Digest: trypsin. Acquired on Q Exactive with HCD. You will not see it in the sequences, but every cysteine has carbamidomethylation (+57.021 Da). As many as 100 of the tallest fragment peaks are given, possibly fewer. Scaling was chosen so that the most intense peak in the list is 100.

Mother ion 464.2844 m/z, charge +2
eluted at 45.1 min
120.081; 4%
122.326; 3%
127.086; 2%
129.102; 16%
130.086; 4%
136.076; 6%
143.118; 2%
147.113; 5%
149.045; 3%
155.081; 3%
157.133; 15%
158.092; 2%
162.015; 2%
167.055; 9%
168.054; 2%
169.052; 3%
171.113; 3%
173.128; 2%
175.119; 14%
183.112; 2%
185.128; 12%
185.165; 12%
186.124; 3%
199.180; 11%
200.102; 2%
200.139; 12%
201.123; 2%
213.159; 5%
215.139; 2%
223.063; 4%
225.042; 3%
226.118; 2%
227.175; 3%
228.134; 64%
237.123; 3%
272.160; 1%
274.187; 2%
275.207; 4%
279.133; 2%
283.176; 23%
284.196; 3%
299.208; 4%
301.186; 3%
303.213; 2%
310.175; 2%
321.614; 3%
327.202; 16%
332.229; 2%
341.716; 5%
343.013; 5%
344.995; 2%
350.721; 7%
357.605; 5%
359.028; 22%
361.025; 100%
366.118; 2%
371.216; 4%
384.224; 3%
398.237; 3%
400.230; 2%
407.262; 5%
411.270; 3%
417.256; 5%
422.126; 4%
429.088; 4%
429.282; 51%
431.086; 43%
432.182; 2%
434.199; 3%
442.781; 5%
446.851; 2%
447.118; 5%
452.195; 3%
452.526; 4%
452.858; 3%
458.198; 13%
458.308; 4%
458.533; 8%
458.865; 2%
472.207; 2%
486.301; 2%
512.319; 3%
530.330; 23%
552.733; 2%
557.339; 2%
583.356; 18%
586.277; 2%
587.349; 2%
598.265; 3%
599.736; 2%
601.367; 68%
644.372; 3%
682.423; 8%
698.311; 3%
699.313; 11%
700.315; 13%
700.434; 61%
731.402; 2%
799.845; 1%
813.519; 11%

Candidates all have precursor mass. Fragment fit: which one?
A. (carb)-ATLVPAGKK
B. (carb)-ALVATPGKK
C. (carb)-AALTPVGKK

B. For the b and y ions, the match counts are 5 for A, 14 for B and 5 for C.

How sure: fairly confident
Interpreted peaks:
127.086 int. PG-CO
129.102 y1-H2O
130.086 y1-NH3
143.118 int. VA-CO
147.113 y1
155.081 int. PG
171.113 int. VA
185.165 int. LV-CO
186.124 int. GK
200.139 a2
213.159 int. LV
228.134 b2
272.160 int. VAT
275.207 y2
283.176 int. PGK
284.196 int. LVA
299.208 a3
301.186 y6++
327.202 b3
332.229 y3
341.716 y7-H2O++
350.721 y7++
384.224 int. TPGK
398.237 b4
407.262 y8++
411.270 y4-H2O
429.282 y4
512.319 y5-H2O
530.330 y5
583.356 y6-H2O
601.367 y6
682.423 y7-H2O
700.434 y7
813.519 y8